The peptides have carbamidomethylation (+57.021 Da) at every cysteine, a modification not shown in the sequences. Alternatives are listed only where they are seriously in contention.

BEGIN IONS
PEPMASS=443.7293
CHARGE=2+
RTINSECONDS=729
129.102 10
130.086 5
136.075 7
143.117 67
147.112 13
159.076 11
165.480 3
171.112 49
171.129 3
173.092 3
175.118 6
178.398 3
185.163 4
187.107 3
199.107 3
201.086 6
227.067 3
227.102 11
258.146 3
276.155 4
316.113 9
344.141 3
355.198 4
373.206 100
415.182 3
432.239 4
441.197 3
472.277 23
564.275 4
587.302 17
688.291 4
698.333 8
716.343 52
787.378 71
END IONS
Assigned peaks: y1-H2O (129.102); y1-NH3 (130.086); a2 (143.117); y1 (147.112); b2 (171.112); internal AE-CO (173.092); internal PE-CO (199.107); internal AE (201.086); internal PE (227.102); y2-H2O (258.146); y2 (276.155); internal AED (316.113); y3-H2O (355.198); y3 (373.206); b4 (415.182); internal EDVP (441.197); y4 (472.277); y5 (587.302); y6-H2O (698.333); y6 (716.343); y7 (787.378)
Peptide candidates:
1. VAEDVPEK [confident, 99%]
Modified residues: none
Elemental formula: C38H63N9O15
Monoisotopic mass: 885.4444 Da
Error: -0.4 ppm
Share of listed intensity explained: 89%
From protein: ATP-dependent RNA helicase glh-4 (glh-4, O76743)
Order taken from the database: none

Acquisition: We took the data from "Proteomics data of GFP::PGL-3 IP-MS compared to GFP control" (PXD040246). Species of origin: Caenorhabditis elegans. Recorded for this sample: material: embryos; treatment: heat stress (26 °C); extract: GFP-Trap immunoprecipitation. The digestion used trypsin. Data were collected with HCD fragmentation on Orbitrap Exploris 480.